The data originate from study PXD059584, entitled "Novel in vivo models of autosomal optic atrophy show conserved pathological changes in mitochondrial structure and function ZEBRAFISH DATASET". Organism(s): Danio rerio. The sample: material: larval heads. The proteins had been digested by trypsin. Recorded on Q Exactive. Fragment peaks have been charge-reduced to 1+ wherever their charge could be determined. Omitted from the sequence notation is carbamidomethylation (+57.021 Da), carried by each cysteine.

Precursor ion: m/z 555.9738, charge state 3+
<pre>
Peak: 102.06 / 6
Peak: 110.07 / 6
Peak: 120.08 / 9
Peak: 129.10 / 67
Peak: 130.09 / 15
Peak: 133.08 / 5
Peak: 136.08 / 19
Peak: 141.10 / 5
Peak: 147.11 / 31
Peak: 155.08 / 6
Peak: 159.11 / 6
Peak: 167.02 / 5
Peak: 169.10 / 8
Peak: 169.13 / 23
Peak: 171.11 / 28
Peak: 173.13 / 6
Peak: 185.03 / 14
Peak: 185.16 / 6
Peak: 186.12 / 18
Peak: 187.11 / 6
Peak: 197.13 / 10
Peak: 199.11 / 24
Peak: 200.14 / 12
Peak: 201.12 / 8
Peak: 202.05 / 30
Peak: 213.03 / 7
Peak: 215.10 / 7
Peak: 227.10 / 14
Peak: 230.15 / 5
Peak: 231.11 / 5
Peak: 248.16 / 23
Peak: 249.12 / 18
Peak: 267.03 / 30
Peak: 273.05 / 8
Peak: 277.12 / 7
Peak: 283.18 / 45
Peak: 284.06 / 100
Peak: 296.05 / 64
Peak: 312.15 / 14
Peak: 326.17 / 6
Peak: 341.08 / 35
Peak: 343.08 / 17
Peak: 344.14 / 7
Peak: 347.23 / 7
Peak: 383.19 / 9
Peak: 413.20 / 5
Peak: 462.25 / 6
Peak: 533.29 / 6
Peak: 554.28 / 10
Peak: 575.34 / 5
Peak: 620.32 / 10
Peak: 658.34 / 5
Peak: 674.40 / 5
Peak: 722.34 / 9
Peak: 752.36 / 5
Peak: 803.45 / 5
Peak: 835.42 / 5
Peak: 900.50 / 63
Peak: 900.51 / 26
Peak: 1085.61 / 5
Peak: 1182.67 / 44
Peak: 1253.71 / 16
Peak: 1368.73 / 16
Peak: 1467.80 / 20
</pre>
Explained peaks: y1 +K at 147.11, y2 +T at 248.16, y3 +V at 347.23, y4 +D at 462.25, y5 +L at 575.34, y6 +V at 674.40, y7 +E at 803.45, y8 +P at 900.51, y10 +GK at 1085.61, y11 +P at 1182.67, y12 +A at 1253.71, y13 +D at 1368.73, y14 +V at 1467.80, b2 +TP at 199.11, b4 +VD at 413.20, y1-H2O at 129.10, y1-NH3 at 130.09, y2-H2O at 230.15, a2 at 171.11, int. PGK at 283.18, int. PVD at 312.15, int. PEV at 326.17, int. PVDA at 383.19, int. PEVLD at 554.28, imm E at 102.06
Ranking:
  TPVDAPGKPEVLDVTK (prob. 99%)
Modifications: none
Chemical formula: C74H124N18O25
Theoretical neutral mass: 1664.8985 Da
Precursor mass error: +0.6 ppm
Species: Danio rerio